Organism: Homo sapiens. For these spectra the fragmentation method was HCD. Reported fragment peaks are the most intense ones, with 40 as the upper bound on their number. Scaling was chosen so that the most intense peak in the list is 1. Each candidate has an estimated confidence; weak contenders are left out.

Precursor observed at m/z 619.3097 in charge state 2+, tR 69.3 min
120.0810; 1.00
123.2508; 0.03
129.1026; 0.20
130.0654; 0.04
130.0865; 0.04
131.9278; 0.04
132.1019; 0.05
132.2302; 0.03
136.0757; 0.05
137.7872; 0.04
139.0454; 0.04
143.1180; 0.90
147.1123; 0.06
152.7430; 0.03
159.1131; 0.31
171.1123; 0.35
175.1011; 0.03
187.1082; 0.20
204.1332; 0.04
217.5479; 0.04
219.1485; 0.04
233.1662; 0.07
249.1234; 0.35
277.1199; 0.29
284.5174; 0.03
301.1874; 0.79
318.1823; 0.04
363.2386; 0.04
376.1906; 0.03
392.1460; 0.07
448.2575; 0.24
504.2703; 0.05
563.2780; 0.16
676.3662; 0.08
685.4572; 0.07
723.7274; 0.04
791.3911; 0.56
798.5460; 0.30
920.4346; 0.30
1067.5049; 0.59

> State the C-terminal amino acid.
Lysine, i.e. K.

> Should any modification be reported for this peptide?
Negative.

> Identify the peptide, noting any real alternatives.
AVFEDLDFPGK [0.99]

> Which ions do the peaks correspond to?
- 120.08: imm. F
- 129.10: y1-H2O
- 130.09: y1-NH3
- 143.12: a2
- 147.11: y1
- 171.11: b2
- 187.11: y2-NH3
- 204.13: y2
- 249.12: internal-FE-CO
- 277.12: internal-FE
- 301.19: y3
- 318.18: b3
- 392.15: internal-FED
- 448.26: y4
- 563.28: y5
- 676.37: y6
- 791.39: y7
- 920.43: y8
- 1067.50: y9

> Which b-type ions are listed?
b2 and b3.

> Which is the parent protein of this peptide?
Eukaryotic translation initiation factor 2-alpha kinase 3 (EIF2AK3, Q9NZJ5), residues 1075 to 1085.

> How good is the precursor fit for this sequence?
The error is +1.8 ppm, given a calculated m/z of 619.3086.

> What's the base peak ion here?
m/z 120.0810 is imm. F: the immonium ion of phenylalanine.